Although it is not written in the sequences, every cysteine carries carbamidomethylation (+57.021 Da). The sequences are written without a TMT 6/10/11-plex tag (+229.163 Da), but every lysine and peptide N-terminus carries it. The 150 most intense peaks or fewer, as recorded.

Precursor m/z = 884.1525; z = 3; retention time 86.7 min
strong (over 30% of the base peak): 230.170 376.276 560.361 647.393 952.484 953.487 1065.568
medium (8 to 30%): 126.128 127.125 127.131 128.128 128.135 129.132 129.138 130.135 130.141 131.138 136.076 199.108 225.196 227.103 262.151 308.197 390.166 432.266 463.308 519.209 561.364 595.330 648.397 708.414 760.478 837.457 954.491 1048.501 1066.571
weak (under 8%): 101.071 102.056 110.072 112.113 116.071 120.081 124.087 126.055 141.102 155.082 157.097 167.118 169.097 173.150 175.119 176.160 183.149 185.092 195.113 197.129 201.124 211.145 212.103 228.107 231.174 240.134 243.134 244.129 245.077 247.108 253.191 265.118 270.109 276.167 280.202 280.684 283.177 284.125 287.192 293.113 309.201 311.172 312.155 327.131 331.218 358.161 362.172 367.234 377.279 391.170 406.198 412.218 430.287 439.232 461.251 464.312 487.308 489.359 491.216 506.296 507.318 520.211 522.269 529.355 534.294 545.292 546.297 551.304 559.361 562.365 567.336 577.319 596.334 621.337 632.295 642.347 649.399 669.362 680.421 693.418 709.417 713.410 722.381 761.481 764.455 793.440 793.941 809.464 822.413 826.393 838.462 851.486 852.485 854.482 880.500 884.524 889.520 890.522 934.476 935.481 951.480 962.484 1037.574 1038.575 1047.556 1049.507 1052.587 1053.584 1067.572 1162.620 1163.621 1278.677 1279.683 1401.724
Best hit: TTYLEDLPPLPEYELSPSK
Probability: 99%
Alternatives: -
Modified residues: only the fixed ones
Calculated monoisotopic mass: 2649.4195 Da
Error: +6.1 ppm
Share of listed intensity explained: 81%
Protein match: G-rich sequence factor 1 (Grsf1, Q8C5Q4)
Position in protein: 122-140
Organism: Mus musculus
Observed mass: 2649.436 Da
Order taken from the database: P9-L10, P11-E12
Annotation:
* 952.484 = b(6)
* 560.361 = y(3)
* 953.487 = b(6) isotope
* 647.393 = y(4)
* 230.170 = tag ion
* 1065.568 = b(7)
* 376.276 = y(1)
* 227.103 = internal-PE
* 131.138 = tag reporter
* 129.132 = tag reporter
* 129.138 = tag reporter
* 127.125 = tag reporter
* 128.135 = tag reporter
* 130.135 = tag reporter
* 595.330 = b(3)
* 130.141 = tag reporter
* 127.131 = tag reporter
* 1066.571 = b(7) isotope
* 128.128 = tag reporter
* 708.414 = b(4)
* 126.128 = tag reporter
* 561.364 = y(3) isotope
* 760.478 = y(5)
* 136.076 = immonium Y
* 308.197 = internal-LPP
* 390.166 = internal-PEY
* 954.491 = b(6) 2nd isotope
* 837.457 = b(5)
* 199.108 = internal-PE-CO
* 648.397 = y(4) isotope
* 463.308 = y(2)
* 519.209 = internal-PEYE
* 432.266 = b(2)
* 293.113 = internal-EY
* 1278.677 = y(9)
* 934.476 = b(6)-H2O
* 331.218 = b(1)
* 195.113 = internal-PP
* 183.149 = internal-LP-CO
* 889.520 = y(6)
* 1037.574 = a(7)
* 1067.572 = b(7) 2nd isotope
* 102.056 = immonium E
* 596.334 = b(3) isotope
* 377.279 = y(1) isotope
* 709.417 = b(4) isotope
* 1279.683 = y(9) isotope
* 567.336 = a(3)
* 761.481 = y(5) isotope
* 534.294 = internal-PPLPE
* 1162.620 = b(8)
* 1052.587 = y(7)
* 838.462 = b(5) isotope
* 211.145 = internal-LP
* 265.118 = internal-TY
* 1047.556 = b(7)-H2O
* 201.124 = internal-LS
* 520.211 = internal-PEYE isotope
* 1038.575 = a(7) isotope
* 793.440 = y(12)^2+
* 231.174 = tag ion isotope
* 1053.584 = y(7) isotope
* 167.118 = internal-PP-CO
* 243.134 = internal-LE
* 245.077 = internal-ED
* 228.107 = internal-PE isotope
* 280.684 = y(3)^2+
* 680.421 = a(4)
* 309.201 = internal-LPP isotope
* 809.464 = a(5)
* 1163.621 = b(8) isotope
* 391.170 = internal-PEY isotope
* 185.092 = internal-SP
* 247.108 = internal-TY-H2O
* 935.481 = b(6)-H2O isotope
* 157.097 = internal-SP-CO
* 562.365 = y(3) 2nd isotope
* 577.319 = b(3)-H2O
* 632.295 = internal-PEYEL
* 793.941 = y(12)^2+ isotope
* 464.312 = y(2) isotope
* 358.161 = internal-LED
* 649.399 = y(4) 2nd isotope
* 890.522 = y(6) isotope
* 406.198 = internal-YLE

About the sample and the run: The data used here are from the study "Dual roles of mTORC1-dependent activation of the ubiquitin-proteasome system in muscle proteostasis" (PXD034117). Origin (species): Mus musculus. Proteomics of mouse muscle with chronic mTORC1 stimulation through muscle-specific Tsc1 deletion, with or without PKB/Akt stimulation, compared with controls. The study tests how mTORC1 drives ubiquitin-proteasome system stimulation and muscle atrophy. Conditions of this sample: material: skeletal muscle. enzyme=trypsin. Instrument used: Q Exactive HF.